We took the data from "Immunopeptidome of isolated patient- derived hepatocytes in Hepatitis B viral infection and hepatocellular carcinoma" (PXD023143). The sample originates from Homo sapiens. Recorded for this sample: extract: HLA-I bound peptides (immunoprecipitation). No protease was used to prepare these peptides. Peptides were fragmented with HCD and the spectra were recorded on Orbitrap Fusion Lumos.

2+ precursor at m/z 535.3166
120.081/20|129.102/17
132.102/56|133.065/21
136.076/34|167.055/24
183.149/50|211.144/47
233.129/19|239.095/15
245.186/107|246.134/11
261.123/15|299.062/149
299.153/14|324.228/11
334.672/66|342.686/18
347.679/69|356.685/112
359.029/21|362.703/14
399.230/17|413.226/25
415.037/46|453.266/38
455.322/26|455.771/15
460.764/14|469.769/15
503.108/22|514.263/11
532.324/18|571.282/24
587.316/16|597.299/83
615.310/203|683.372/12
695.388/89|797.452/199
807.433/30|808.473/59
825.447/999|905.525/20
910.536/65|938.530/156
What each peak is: {"y1": 132.102, "internal PL-CO": 183.149, "internal PL": 211.144, "y2": 245.186, "b5-H2O++": 299.153, "internal PLI": 324.228, "b6-H2O++": 347.679, "b6++": 356.685, "b7++": 413.226, "y4": 455.322, "b8-H2O++": 460.764, "b8++": 469.769, "b4": 514.263, "a5": 587.316, "b5-H2O": 597.299, "b5": 615.310, "a7": 797.452, "b7-H2O": 807.433, "b7": 825.447, "a8": 910.536, "b8": 938.530}
Peptide candidates:
1. ERDLTPLIL (fairly confident)
2. LERSEPLLL (doubtful)
PTMs: none
Theoretical neutral mass: 1068.6179 Da
Error: +0.7 ppm
Intensity explained: 74%
Precursor neutral mass: 1068.619 Da